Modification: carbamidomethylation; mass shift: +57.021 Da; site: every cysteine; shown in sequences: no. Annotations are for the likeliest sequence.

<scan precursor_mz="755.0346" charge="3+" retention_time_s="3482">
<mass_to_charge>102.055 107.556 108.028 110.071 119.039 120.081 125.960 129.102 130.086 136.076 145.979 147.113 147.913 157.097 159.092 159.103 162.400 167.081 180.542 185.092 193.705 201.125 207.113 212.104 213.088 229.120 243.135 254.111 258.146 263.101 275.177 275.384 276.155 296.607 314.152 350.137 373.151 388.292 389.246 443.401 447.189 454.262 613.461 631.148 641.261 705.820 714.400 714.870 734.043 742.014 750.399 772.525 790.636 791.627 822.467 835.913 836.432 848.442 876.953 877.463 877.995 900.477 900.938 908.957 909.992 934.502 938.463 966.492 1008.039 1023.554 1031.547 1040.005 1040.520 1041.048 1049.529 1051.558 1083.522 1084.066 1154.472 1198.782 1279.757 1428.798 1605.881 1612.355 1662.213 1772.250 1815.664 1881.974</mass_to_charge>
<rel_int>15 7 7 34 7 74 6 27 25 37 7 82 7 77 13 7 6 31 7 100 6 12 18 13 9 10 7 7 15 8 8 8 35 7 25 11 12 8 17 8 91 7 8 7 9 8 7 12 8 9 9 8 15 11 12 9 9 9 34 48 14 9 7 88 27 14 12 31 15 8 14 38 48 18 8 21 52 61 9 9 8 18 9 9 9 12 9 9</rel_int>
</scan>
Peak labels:
- 147.113: y(1)+ +K
- 276.155: y(2)+ +E
- 908.957: y(15)++
- 1040.005: y(17)++ +FD
- 1083.522: y(18)++ +S
- 185.092: b(2)+ +PS
- 447.189: b(4)+ +FD
- 129.102: y(1)-H2O+
- 130.086: y(1)-NH3+
- 258.146: y(2)-H2O+
- 167.081: b(2)-H2O+
- 314.152: b(3)-H2O+
- 641.261: b(6)-NH3+
- 157.097: a(2)+
- 201.125: int LS
- 212.104: int PN
- 213.088: int DP
- 229.120: int DL
- 243.135: int EL
- 263.101: int FD
- 350.137: int SFD
- 102.055: immonium E
- 120.081: immonium F
Peptide: PSFDPNLSELREIM[Oxidation]NDLEK
Chance of being right: 90%
PTMs: oxidation on M14
Chemical formula: C97H155N25O35S
Theoretical neutral mass: 2262.0838 Da
Intensity explained: 49%
Stretches of unproven order: F3-D4, P5-L17

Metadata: Derived from Homo sapiens. Digestion: trypsin. Ion dissociation was performed by HCD.